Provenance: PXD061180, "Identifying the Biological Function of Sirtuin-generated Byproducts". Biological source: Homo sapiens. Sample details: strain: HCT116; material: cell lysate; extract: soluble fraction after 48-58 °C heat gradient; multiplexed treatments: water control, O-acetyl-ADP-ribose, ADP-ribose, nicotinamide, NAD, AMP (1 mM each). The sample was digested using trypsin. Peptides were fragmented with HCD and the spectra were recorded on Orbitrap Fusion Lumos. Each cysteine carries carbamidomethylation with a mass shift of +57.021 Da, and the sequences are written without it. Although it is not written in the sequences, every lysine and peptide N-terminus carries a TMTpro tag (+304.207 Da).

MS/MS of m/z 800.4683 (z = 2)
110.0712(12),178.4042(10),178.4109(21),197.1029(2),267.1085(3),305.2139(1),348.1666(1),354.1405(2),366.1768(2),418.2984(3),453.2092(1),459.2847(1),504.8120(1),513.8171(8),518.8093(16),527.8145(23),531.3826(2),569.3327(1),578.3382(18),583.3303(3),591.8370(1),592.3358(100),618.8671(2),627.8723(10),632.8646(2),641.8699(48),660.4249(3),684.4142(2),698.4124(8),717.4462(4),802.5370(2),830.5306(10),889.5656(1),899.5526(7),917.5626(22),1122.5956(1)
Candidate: LIEGLSHEVIVS 99%
Error: +1.0 ppm
Bond coverage: 10 of 11
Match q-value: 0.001
Measured neutral mass: 1598.922 Da
Termini: one end was not made by the enzyme
What each peak is: 418.2984 = b1, 531.3826 = b2, 660.4249 = b3, 717.4462 = b4, 830.5306 = b5, 917.5626 = b6, 527.8145 = b7 2+, 592.3358 = b8 2+, 641.8699 = b9 2+, 698.4124 = b10 2+, 899.5526 = b6-H2O, 518.8093 = b7-H2O 2+, 583.3303 = b8-H2O 2+, 632.8646 = b9-H2O 2+, 802.5370 = a5, 889.5656 = a6, 267.1085 = int HE, 348.1666 = int HEV-H2O, 354.1405 = int SHE, 366.1768 = int HEV, 453.2092 = int SHEV, 110.0712 = imm. H, 305.2139 = tag ion